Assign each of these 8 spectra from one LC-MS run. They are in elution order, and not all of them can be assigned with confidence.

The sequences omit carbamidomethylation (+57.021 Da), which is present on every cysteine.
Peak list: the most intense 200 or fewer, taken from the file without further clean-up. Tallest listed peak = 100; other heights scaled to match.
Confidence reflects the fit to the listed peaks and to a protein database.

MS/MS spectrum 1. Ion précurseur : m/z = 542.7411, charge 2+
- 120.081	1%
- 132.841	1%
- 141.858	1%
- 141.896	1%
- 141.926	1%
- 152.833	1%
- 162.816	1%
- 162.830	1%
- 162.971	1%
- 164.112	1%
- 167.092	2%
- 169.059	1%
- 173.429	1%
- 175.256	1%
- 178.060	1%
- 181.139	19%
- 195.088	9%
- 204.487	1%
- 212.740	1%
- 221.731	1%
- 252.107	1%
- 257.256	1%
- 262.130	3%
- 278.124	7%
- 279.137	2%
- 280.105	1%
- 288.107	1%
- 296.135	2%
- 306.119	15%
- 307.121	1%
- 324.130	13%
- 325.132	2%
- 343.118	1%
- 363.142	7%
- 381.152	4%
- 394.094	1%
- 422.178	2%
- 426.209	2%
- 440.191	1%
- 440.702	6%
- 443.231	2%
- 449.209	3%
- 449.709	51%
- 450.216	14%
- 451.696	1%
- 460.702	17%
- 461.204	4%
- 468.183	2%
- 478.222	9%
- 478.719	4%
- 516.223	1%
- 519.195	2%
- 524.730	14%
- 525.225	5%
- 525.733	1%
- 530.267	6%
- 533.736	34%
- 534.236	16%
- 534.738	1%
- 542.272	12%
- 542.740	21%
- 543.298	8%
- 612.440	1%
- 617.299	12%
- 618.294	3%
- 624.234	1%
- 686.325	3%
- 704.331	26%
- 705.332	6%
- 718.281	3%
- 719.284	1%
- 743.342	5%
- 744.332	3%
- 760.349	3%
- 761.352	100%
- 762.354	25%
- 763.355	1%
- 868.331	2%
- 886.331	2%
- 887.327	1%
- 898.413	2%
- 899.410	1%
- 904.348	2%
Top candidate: EGHGSSSFDR(+6.02)
Probability correct: 99%
Molecular formula: C37[13C]6H63N15O18
Matched intensity: 77%
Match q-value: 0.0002
Taxon: Homo sapiens
Observed mass: 1083.468 Da
Peak assignments:
Imm-F	120.081
y1-17	164.112
int GH-28	167.092
b2-18	169.059
y1	181.139
int GH	195.088
int GHG	252.107
y2-17	279.137
a3	296.135
b3-18	306.119
b3-18+i	307.121
b3	324.130
b3+i	325.132
b4-18	363.142
b4	381.152
y3-17	426.209
a5	440.191
y8-18^2	440.702
y3	443.231
y8^2	449.709
b5	468.183
y9^2	478.222
y9^2+i	478.719
y4	530.267
precursor-18^2	533.736
precursor-18^2+i	534.236
precursor-18^2+2i	534.738
precursor^2	542.740
y5	617.299
b7-18	624.234
y6-18	686.325
y6	704.331
y6+i	705.332
y7-18	743.342
y7-17	744.332
y7	761.352
y7+i	762.354
y7+2i	763.355
b9-18	886.331
b9-18+i	887.327
y8	898.413
y8+i	899.410
b9	904.348

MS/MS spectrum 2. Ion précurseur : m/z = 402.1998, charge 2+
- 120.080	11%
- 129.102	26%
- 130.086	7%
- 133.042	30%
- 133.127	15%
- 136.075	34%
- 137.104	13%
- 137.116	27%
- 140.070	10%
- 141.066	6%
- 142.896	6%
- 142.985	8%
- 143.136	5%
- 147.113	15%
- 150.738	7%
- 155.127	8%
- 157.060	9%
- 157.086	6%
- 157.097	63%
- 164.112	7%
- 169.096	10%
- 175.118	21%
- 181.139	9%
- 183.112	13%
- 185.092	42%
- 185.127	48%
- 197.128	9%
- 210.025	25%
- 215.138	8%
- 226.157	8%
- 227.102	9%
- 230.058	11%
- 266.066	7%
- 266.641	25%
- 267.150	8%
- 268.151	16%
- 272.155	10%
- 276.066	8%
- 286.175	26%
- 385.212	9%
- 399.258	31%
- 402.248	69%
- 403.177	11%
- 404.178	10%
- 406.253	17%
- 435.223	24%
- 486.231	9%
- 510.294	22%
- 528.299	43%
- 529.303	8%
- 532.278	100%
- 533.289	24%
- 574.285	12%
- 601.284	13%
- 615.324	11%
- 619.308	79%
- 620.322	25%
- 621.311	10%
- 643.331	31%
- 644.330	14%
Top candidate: SPSPYSR(+10.01)
Probability correct: 98%
Molecular formula: C28[13C]6H52N6[15N]4O12
Matched intensity: 35%
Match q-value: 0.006
Observed mass: 802.385 Da
Peak assignments:
Imm-Y	136.075
a2	157.097
b2	185.092
y1	185.127
y4^2	266.641
y3	435.223
y4	532.278
y5	619.308

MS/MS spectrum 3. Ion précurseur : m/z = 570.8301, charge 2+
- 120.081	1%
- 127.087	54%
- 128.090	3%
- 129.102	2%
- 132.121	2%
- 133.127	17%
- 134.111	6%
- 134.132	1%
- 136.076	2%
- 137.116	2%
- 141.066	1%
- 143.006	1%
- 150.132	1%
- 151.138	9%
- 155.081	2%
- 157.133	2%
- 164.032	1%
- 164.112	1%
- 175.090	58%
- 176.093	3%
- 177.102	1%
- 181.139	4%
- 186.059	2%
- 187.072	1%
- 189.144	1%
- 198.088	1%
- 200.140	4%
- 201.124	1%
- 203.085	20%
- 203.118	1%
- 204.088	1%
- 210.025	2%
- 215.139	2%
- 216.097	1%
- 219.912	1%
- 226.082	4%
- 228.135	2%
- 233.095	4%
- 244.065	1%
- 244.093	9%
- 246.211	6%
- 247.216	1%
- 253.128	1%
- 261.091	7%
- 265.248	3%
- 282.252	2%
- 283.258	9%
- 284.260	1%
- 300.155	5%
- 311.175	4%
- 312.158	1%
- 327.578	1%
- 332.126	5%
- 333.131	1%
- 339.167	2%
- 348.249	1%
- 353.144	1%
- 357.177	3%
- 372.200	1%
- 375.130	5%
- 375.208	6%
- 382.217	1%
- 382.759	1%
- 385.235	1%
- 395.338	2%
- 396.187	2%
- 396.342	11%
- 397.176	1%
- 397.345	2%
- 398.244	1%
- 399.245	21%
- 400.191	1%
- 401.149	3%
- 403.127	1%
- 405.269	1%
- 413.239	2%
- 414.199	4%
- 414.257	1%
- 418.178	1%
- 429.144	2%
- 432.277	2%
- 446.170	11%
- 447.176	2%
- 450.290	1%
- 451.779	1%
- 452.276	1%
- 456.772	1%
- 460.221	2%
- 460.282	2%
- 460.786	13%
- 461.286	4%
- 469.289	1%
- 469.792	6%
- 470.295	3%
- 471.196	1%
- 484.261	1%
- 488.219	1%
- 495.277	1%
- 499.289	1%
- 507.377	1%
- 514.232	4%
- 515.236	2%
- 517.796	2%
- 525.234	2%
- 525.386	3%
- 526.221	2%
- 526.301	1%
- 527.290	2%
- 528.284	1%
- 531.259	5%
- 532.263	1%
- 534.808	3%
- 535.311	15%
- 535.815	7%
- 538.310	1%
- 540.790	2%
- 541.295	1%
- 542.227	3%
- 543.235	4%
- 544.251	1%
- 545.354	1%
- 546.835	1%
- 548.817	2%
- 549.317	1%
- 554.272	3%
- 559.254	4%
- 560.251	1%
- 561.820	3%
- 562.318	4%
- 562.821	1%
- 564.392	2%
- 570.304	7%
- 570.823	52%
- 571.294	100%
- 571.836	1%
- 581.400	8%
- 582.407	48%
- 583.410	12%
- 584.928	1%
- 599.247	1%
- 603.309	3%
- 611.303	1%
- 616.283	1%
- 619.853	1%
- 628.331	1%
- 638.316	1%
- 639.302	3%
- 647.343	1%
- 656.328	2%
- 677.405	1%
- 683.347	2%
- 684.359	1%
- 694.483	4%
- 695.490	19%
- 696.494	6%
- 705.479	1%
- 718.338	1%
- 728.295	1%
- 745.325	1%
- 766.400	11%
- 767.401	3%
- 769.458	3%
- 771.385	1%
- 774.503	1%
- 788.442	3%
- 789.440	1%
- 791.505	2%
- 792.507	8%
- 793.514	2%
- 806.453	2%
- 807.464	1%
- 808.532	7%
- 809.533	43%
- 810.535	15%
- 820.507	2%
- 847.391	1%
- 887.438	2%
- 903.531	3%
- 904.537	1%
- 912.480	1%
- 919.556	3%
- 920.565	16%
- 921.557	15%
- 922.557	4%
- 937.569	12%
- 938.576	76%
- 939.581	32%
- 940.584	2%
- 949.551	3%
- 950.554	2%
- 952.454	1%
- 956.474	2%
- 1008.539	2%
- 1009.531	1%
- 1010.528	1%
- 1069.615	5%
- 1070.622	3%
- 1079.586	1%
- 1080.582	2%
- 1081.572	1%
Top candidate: AMENIGELK(+4.03)K(+4.03)
Probability correct: 99%
Molecular formula: C48H77[2H]8N13O16S
Matched intensity: 55%
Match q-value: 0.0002
Taxon: Homo sapiens
Observed mass: 1139.646 Da
Peak assignments:
y1-18	133.127
y1-17	134.111
y1-18+i	134.132
y1	151.138
a2	175.090
a2+i	176.093
int GE	187.072
int NI-28	200.140
b2	203.085
b2+i	204.088
int EN-28	216.097
int EN-18	226.082
int NI	228.135
int ME-28	233.095
int EN	244.093
int LK(+4.03)	246.211
int LK(+4.03)+i	247.216
int ME	261.091
y2-18	265.248
y2	283.258
y2+i	284.260
int IGE	300.155
b3	332.126
b3+i	333.131
int ENI-18	339.167
y6^2	348.249
int ENI	357.177
int MEN	375.130
y3	396.342
y3+i	397.345
y7^2	405.269
int IGEL	413.239
int ENIG	414.199
a4	418.178
b4-17	429.144
int GELK(+4.03)	432.277
b4	446.170
b4+i	447.176
y8-18^2	460.786
y8-18^2+i	461.286
y8^2	469.792
y8^2+i	470.295
int MENI	488.219
y4-18	507.377
y4	525.386
y9-18^2	526.301
a5	531.259
a5+i	532.263
y9^2	535.311
y9^2+i	535.815
b5-17	542.227
b5	559.254
precursor-18^2	561.820
precursor-17^2	562.318
precursor-17^2+i	562.821
y5-18	564.392
y5	582.407
y5+i	583.410
b6-17	599.247
y6	695.490
y6+i	696.494
b7-17	728.295
b7	745.325
y7-17	792.507
y7-17+i	793.514
y7	809.533
y7+i	810.535
y8-18	920.565
y8	938.576
y8+i	939.581
y8+2i	940.584
y9	1069.615
y9+i	1070.622

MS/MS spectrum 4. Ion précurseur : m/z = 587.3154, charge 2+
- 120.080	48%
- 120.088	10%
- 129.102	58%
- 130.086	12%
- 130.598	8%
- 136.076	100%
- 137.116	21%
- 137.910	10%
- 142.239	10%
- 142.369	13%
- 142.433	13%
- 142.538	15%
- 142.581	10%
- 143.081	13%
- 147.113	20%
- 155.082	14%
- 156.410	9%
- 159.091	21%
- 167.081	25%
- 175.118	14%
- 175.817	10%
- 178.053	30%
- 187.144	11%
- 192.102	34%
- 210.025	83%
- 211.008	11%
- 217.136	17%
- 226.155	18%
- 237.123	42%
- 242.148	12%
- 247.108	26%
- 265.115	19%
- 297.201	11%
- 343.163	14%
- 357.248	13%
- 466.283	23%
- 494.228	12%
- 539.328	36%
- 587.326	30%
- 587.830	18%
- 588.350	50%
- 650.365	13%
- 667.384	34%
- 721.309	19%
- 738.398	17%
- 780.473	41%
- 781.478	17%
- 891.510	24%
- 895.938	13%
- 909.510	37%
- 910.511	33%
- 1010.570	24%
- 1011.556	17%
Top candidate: YTELQLEAAK(+8.01)
Probability correct: 99%
Molecular formula: C46[13C]6H84N10[15N]2O18
Matched intensity: 38%
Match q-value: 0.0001
Taxon: Homo sapiens
Observed mass: 1172.616 Da
Peak assignments:
Imm-Y	136.076
y1-18	137.116
a2	237.123
b2-18	247.108
b2	265.115
y3	297.201
y5	539.328
y6-17	650.365
y6	667.384
y7	780.473
y7+i	781.478
y8-18	891.510
y8	909.510
y8+i	910.511
y9	1010.570

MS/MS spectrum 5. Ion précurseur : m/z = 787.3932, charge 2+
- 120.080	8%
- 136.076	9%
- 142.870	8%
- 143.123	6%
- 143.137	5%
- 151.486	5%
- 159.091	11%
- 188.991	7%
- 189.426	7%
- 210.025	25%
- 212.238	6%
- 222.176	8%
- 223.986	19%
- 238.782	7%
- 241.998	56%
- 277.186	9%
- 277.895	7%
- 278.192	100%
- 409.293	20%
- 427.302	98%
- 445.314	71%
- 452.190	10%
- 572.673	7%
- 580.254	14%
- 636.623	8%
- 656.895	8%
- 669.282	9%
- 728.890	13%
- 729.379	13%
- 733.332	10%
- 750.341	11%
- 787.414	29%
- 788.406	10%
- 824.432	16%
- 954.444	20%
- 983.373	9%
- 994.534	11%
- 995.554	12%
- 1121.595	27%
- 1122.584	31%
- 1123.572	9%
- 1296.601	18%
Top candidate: ANEHQGIGFLNDPR(+6.02)
Probability correct: 65%
Observed mass: 1572.772 Da
Peak assignments:
Imm-F	120.080
y2	278.192
b4	452.190
b5	580.254
b7-17	733.332
b7	750.341
y7	824.432
b9	954.444
y9	994.534
y10	1122.584
b12	1296.601

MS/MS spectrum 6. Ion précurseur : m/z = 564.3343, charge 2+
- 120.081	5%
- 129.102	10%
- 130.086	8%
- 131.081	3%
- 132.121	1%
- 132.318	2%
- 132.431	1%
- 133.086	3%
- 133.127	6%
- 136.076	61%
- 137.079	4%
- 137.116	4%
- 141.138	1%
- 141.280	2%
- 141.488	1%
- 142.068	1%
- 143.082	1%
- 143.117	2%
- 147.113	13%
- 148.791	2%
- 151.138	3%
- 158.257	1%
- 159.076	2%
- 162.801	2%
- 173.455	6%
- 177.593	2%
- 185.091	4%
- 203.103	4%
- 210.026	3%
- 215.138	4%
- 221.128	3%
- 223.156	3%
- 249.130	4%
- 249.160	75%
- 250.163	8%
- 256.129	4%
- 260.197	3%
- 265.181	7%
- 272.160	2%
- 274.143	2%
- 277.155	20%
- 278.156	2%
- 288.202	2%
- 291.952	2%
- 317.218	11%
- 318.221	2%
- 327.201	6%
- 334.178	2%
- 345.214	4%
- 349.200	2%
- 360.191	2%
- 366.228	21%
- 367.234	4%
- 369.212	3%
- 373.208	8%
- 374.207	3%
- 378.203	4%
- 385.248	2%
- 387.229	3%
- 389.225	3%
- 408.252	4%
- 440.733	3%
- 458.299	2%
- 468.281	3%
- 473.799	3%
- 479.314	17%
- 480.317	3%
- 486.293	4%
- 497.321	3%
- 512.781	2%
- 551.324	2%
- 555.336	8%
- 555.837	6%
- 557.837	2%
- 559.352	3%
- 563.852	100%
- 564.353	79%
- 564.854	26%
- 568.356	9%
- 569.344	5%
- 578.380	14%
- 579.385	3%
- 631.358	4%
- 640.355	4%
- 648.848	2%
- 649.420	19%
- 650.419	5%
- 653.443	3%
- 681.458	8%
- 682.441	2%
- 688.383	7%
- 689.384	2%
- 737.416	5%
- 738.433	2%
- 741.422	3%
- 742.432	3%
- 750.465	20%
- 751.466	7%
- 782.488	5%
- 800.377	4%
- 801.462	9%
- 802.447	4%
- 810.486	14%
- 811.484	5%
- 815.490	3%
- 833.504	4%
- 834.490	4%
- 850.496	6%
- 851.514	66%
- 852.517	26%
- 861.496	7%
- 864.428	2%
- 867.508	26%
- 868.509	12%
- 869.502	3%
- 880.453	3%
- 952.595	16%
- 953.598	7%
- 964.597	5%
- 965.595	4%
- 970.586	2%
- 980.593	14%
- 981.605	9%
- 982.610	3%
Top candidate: YLTTAVITNK(+4.03)
Probability correct: 99%
Molecular formula: C51H82[2H]4N12O16
Matched intensity: 44%
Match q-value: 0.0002
Taxon: Homo sapiens
Observed mass: 1126.654 Da
Peak assignments:
y1-18	133.127
Imm-Y	136.076
Imm-Y+i	137.079
y1	151.138
int TT-18	185.091
int TT	203.103
int LT	215.138
a2	249.160
a2+i	250.163
y2	265.181
int TAV	272.160
b2	277.155
b2+i	278.156
y3-17	349.200
b3-18	360.191
y3	366.228
y3+i	367.234
int TTAV	373.208
b3	378.203
int TAVI	385.248
y9-18^2	473.799
y4	479.314
y4+i	480.317
precursor-18^2	555.336
precursor-18^2+i	555.837
y5	578.380
y5+i	579.385
y6	649.420
y6+i	650.419
y7	750.465
y7+i	751.466
y8-18	833.504
y8-17	834.490
y8	851.514
y8+i	852.517
y9	964.597
y9+i	965.595

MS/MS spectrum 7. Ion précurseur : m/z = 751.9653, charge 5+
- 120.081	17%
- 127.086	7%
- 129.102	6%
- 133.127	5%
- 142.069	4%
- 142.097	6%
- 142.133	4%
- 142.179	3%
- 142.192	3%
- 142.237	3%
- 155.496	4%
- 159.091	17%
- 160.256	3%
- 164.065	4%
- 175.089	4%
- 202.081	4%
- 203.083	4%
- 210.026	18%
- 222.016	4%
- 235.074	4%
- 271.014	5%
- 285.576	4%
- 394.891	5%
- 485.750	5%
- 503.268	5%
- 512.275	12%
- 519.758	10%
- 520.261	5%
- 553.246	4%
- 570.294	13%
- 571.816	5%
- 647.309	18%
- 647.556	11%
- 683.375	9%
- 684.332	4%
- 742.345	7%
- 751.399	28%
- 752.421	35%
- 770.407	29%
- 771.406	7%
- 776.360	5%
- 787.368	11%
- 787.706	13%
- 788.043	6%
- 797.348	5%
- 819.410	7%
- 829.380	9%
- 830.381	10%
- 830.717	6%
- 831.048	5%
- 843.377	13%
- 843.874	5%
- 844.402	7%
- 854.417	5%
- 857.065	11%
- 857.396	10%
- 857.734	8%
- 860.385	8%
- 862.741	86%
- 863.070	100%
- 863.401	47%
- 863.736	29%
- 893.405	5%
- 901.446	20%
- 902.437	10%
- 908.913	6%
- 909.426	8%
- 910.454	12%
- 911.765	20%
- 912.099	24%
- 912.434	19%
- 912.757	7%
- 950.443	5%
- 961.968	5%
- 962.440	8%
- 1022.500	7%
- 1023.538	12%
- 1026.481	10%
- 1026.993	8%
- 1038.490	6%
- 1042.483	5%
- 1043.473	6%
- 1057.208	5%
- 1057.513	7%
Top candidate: K(+4.03)EK(+4.03)EEEELFPESER(+6.02)PEMLSEQEHMSISGSSAR(+6.02)
Probability correct: 90%
Molecular formula: C143[13C]12H239[2H]8N43O60S2
Matched intensity: 56%
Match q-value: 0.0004
Taxon: Homo sapiens
Observed mass: 3754.790 Da
Peak assignments:
Imm-F	120.081
b8-18^2	503.268
b8^2	512.275
y10^2	519.758
int R(+6.02)PEM	520.261
y6	570.294
y7	683.375
y8	770.407
y8+i	771.406
y21^3	787.368
y21^3+i	787.706
y21^3+2i	788.043
y22^3	830.381
y22^3+i	830.717
y22^3+2i	831.048
y23^3	862.741
y23^3+i	863.070
y23^3+2i	863.401
y23^3+3i	863.736
y9	901.446
b7	910.454
y24^3	911.765
y24^3+i	912.099
y24^3+2i	912.434
b8	1023.538
y10	1038.490
b17-18^2	1057.513

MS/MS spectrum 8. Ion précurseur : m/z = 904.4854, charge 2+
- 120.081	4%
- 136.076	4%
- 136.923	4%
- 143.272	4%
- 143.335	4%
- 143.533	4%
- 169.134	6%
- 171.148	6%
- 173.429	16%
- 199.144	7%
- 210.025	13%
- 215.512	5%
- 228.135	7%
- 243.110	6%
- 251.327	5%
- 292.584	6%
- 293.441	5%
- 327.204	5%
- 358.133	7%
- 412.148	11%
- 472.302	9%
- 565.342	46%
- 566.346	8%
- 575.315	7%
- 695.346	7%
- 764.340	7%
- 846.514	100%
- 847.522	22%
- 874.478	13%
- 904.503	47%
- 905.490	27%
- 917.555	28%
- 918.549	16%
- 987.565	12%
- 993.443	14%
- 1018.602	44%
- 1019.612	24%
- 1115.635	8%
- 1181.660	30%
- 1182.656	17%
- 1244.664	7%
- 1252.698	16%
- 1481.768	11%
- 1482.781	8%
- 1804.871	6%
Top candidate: VVQNDAYTAPALPSSIR(+6.02)
Probability correct: 99%
Molecular formula: C73[13C]6H128N22O26
Matched intensity: 60%
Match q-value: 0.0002
Taxon: Homo sapiens
Observed mass: 1806.956 Da
Peak assignments:
Imm-Y	136.076
a2	171.148
b2	199.144
int VQ	228.135
int QN	243.110
b3	327.204
int QND	358.133
y5	565.342
y5+i	566.346
y8	846.514
y8+i	847.522
y9	917.555
y10	1018.602
y10+i	1019.612
y11	1181.660
y11+i	1182.656
y12	1252.698
y14	1481.768
y14+i	1482.781

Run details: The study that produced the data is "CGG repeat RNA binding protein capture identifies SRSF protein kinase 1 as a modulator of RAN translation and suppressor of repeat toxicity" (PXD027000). The biological material was derived from Homo sapiens. The study captures proteins bound to CGG repeat RNA inside cells to find regulators of repeat-associated non-AUG (RAN) translation in FXTAS. HEK293T cells were SILAC-labelled, with light cells expressing a PP7-tagged AUG-nLuc control RNA, medium cells a CGG100 repeat RNA and heavy cells a GGGGCC70 repeat RNA. Tagged RNAs were pulled down via FLAG-tagged PP7 coat protein under basal conditions or after thapsigargin-induced stress, in two independent experiments. Sample details: strain: HEK293T; material: cells; extract: FLAG pull-down of PP7-tagged RNA. Cleaved with trypsin. Instrument = Orbitrap Fusion; fragmentation = HCD.